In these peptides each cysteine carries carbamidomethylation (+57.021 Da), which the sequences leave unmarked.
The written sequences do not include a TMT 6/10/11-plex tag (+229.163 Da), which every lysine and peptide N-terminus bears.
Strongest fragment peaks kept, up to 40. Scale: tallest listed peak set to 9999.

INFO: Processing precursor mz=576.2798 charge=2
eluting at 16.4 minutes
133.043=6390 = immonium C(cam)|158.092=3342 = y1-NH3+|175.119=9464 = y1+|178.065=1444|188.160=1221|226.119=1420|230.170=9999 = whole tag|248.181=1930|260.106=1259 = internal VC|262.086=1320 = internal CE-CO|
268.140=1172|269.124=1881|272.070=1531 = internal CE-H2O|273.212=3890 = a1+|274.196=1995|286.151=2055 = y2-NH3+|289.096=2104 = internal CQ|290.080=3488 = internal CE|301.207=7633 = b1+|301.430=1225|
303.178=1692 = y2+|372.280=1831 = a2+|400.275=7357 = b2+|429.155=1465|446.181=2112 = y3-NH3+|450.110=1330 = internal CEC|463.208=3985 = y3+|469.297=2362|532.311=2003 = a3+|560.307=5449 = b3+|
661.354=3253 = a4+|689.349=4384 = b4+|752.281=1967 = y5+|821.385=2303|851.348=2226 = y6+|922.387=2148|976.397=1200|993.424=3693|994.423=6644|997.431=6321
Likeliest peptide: AVCECQR (99%)
PTMs: only the fixed ones | Matched intensity: 70% | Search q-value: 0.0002 | From protein: Agrin (Agrn, A2ASQ1) | Position in protein: 381-387 | Organism: Mus musculus | Residues the ladder does not order: none

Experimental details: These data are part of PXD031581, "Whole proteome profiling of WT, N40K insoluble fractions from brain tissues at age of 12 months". The analysed material came from Mus musculus. Conditions of this sample: run type: fraction series; material: hippocampus; time: 12 months of age; extract: RIPA-insoluble fraction (8 M urea, 2% SDS); tmt mix: wild type and N40K transgenic; fraction: 25. Cleaved with trypsin. Spectra from Q Exactive HF, fragmentation method HCD.